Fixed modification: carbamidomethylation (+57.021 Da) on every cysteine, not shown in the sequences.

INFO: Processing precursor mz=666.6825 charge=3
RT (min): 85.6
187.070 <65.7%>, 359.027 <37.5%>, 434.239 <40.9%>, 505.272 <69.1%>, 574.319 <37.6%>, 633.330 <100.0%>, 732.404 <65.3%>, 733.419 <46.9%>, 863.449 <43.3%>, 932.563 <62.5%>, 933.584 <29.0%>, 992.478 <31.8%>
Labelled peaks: 434.239 is y4, 505.272 is y5, 633.330 is y6, 732.404 is y7, 863.449 is y8, 992.478 is y9
First choice: SKITTSLFQEMVQAASTR
Assignment confidence: 90%
Modified residues: none | Formula: C85H144N24O29S | Theoretical neutral mass: 1997.0252 Da | Mass error: +0.2 ppm | Protein match: DhaL domain-containing protein (SPD_0403, A0A0H2ZQS9) | Position in protein: 2-19 | Observed mass: 1997.026 Da

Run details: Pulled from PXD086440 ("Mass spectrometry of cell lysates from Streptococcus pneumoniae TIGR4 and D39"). The study's record names Streptococcus pneumoniae TIGR4 and Streptococcus pneumoniae D39. Sample conditions: strain: TIGR4; genotype: wild type; material: cell lysate; extract: size-exclusion fractions 4-5, >10 kDa, SDS-PAGE band. Digested with trypsin. The peptides were measured on Q Exactive HF.